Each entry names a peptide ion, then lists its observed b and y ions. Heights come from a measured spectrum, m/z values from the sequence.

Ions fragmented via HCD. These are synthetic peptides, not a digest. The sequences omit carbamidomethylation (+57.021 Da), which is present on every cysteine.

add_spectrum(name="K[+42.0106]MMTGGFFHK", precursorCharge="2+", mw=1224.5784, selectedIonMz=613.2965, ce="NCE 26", peaks=[(1079.480, 70, "b9"), (1055.480, 230, "y9"), (942.421, 20, "b8"), (924.440, 999, "y8"), (795.353, 20, "b7"), (793.399, 440, "y7"), (692.352, 290, "y6"), (635.330, 70, "y5"), (578.309, 30, "y4"), (540.244, 40, "b9++"), (534.241, 50, "b4"), (528.244, 30, "y9++"), (462.723, 40, "y8++"), (433.194, 230, "b3"), (431.240, 70, "y3"), (302.153, 549, "b2"), (284.172, 140, "y2"), (147.113, 80, "y1")])

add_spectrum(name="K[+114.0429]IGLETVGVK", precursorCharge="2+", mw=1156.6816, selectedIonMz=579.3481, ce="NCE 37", peaks=[(915.551, 220, "y9"), (912.515, 20, "b8"), (802.467, 999, "y8"), (756.425, 40, "b6"), (745.445, 70, "y7"), (655.377, 20, "b5"), (632.361, 120, "y6"), (526.335, 20, "b4"), (503.319, 190, "y5"), (428.250, 20, "b7++"), (413.251, 40, "b3"), (402.271, 180, "y4"), (356.229, 80, "b2"), (303.203, 370, "y3"), (246.181, 70, "y2"), (147.113, 240, "y1")])

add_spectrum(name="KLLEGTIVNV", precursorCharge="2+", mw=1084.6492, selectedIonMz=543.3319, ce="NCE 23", peaks=[(968.578, 320, "b9"), (854.535, 999, "b8"), (844.477, 10, "y8"), (755.466, 659, "b7"), (731.393, 30, "y7"), (642.382, 100, "b6"), (602.351, 20, "y6"), (541.334, 20, "b5"), (484.792, 120, "b9++"), (484.313, 90, "b4"), (444.282, 20, "y4"), (427.771, 100, "b8++"), (378.237, 30, "b7++"), (355.270, 70, "b3"), (331.198, 110, "y3"), (242.186, 10, "b2"), (232.129, 619, "y2"), (118.086, 130, "y1")])

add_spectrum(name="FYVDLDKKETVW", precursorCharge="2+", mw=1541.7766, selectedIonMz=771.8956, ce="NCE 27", peaks=[(1395.715, 20, "y11"), (1338.694, 160, "b11"), (1239.626, 140, "b10"), (1232.652, 320, "y10"), (1138.578, 100, "b9"), (1133.584, 360, "y9"), (1018.557, 160, "y8"), (1009.535, 60, "b8"), (905.473, 200, "y7"), (881.440, 30, "b7"), (790.446, 180, "y6"), (753.345, 80, "b6"), (698.361, 250, "y11++"), (669.851, 659, "b11++"), (662.351, 100, "y5"), (638.318, 80, "b5"), (620.316, 120, "b10++"), (616.830, 490, "y10++"), (567.295, 110, "y9++"), (534.256, 20, "y4"), (525.234, 180, "b4"), (509.782, 30, "y8++"), (410.207, 180, "b3"), (405.213, 20, "y3"), (311.139, 999, "b2"), (304.166, 160, "y2"), (205.097, 280, "y1")])

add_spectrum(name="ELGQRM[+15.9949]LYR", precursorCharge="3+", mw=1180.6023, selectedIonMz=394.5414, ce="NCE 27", peaks=[(598.302, 20, "y4"), (526.787, 50, "y8++"), (470.245, 999, "y7++"), (451.266, 91, "y3"), (441.734, 101, "y6++"), (377.705, 192, "y5++"), (338.182, 151, "y2"), (175.119, 81, "y1")])

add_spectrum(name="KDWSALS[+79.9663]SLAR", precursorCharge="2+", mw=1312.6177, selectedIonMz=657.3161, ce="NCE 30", peaks=[(1185.530, 511, "y10"), (1070.503, 744, "y9"), (884.424, 651, "y8"), (797.392, 488, "y7"), (701.362, 256, "b6"), (613.271, 465, "y5"), (588.278, 325, "b5"), (517.241, 441, "b4"), (446.272, 465, "y4"), (430.208, 441, "b3"), (246.156, 279, "y2"), (244.129, 999, "b2"), (175.119, 790, "y1")])

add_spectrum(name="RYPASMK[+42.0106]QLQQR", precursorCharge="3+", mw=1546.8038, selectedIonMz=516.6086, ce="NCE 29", peaks=[(1004.498, 140, "b8"), (973.525, 30, "y7"), (876.440, 170, "b7"), (842.484, 330, "y6"), (706.334, 410, "b6"), (672.379, 999, "y5"), (575.294, 450, "b5"), (544.320, 789, "y4"), (488.262, 250, "b4"), (487.266, 40, "y7++"), (438.723, 120, "b7++"), (431.236, 589, "y3"), (421.746, 130, "y6++"), (320.172, 160, "b2"), (303.178, 270, "y2"), (175.119, 340, "y1")])

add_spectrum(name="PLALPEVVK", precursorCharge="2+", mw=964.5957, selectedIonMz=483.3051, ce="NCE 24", peaks=[(868.550, 260, "y8"), (819.497, 30, "b8"), (755.466, 999, "y7"), (720.429, 40, "b7"), (684.429, 160, "y6"), (621.361, 20, "b6"), (571.345, 330, "y5"), (434.779, 10, "y8++"), (395.265, 100, "b4"), (345.250, 30, "y3"), (282.181, 200, "b3"), (246.181, 30, "y2"), (211.144, 380, "b2"), (147.113, 50, "y1")])

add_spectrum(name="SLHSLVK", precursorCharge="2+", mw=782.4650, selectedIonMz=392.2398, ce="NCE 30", peaks=[(637.367, 70, "b6"), (583.356, 879, "y5"), (538.298, 190, "b5"), (446.297, 480, "y4"), (425.214, 270, "b4"), (359.265, 120, "y3"), (348.724, 190, "y6++"), (338.182, 609, "b3"), (292.182, 999, "y5++"), (246.181, 200, "y2"), (201.123, 270, "b2"), (147.113, 749, "y1")])